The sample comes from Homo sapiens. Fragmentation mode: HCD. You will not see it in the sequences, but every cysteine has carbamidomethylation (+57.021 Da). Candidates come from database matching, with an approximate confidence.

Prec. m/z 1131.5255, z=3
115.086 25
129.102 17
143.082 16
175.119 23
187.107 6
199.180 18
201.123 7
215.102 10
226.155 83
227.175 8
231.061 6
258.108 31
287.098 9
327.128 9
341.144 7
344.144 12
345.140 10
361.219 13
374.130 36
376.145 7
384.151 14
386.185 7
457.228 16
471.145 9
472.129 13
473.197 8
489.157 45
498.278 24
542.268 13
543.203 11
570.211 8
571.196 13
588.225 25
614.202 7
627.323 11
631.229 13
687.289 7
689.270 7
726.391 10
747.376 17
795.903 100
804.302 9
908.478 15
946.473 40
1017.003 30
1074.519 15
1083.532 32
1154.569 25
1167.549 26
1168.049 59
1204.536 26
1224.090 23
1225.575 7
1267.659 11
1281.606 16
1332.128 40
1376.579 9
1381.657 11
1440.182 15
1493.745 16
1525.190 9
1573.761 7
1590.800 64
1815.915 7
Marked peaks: 175.12 -> y1, 361.22 -> y3, 498.28 -> y4, 627.32 -> y5, 726.39 -> y6, 946.47 -> y8, 1083.53 -> y9, 542.27 -> y9 2+, 1154.57 -> y10, 1267.66 -> y11, 1493.75 -> y13, 747.38 -> y13 2+, 1590.80 -> y14, 795.90 -> y14 2+, 908.48 -> y16 2+, 1017.00 -> y18 2+, 1074.52 -> y19 2+, 1167.55 -> y21 2+, 1224.09 -> y22 2+, 1281.61 -> y23 2+, 1332.13 -> y24 2+, 1381.66 -> y25 2+, 143.08 -> b1, 258.11 -> b2, 345.14 -> b3, 631.23 -> b6, 1573.76 -> y14-NH3, 327.13 -> b3-H2O, 384.15 -> b4-H2O, 614.20 -> b6-NH3, 115.09 -> a1, 187.11 -> int SV, 201.12 -> int VT, 215.10 -> int DV, 226.16 -> int PK, 231.06 -> int DD, 287.10 -> int GND, 374.13 -> int DSGN, 386.19 -> int CPK, 1168.05 -> y21 2+ 13C
Best hit: (+43.01)-VDSGNDVTDIADDGCPKPPEIAHGYVEHSVR
How sure: secure, 99%
Formula: C142H218N42O53S
Theoretical neutral mass: 3391.5375 Da
Mass error: +5.1 ppm
Explained intensity: 75%
Backbone bonds with an ion: 22 of 30
Protein: Haptoglobin (HP, P00738)
Measured neutral mass: 3391.555 Da
Order not fixed by the main ion series: G4-D6, A11-D12, G14-C15, P16-K17, P19-E20, G24-Y25, S29-V30